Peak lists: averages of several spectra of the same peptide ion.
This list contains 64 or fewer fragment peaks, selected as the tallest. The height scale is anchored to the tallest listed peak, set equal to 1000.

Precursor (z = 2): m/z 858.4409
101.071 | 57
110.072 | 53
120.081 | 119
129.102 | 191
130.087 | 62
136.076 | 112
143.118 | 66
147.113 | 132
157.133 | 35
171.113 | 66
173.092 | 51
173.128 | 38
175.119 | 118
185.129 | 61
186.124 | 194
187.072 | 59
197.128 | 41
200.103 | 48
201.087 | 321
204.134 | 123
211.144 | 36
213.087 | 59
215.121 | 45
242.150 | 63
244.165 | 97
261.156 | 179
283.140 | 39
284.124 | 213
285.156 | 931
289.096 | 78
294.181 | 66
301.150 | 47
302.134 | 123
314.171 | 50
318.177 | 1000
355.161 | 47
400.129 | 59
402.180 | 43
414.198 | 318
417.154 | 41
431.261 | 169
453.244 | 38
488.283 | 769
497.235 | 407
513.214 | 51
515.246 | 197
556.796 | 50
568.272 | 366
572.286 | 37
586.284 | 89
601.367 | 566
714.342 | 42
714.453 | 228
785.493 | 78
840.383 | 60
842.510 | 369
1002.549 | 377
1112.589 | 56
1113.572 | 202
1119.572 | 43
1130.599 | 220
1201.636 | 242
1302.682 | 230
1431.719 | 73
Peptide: (carb)-GIAETAQC(cam)GAILGIGGGK [near certain, 99%]
Monoisotopic mass: 1714.8672 Da
Share of listed intensity explained: 87%
Peak assignments:
147.113 y1
204.134 y2
261.156 y3
318.177 y4
431.261 y5
488.283 y6
601.367 y7
714.453 y8
785.493 y9
842.510 y10
1002.549 y11
1130.599 y12
1201.636 y13
1302.682 y14
1431.719 y15
285.156 b3
414.198 b4
515.246 b5
586.284 b6
714.342 b7
129.102 y1-H2O
130.087 y1-NH3
301.150 y4-NH3
1113.572 y12-NH3
497.235 b5-H2O
568.272 b6-H2O
186.124 a2
143.118 int LG-CO
157.133 int IA-CO
171.113 int LG
173.092 int TA
185.129 int IA
200.103 int AQ
201.087 int AE
242.150 int GAI
284.124 int AET-H2O
289.096 int QC(cam)
302.134 int AET
314.171 int IAE
402.180 int C(cam)GAI
417.154 int AQC(cam)G
101.071 immonium Q

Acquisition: Biological source: Escherichia coli. Fragmented using HCD.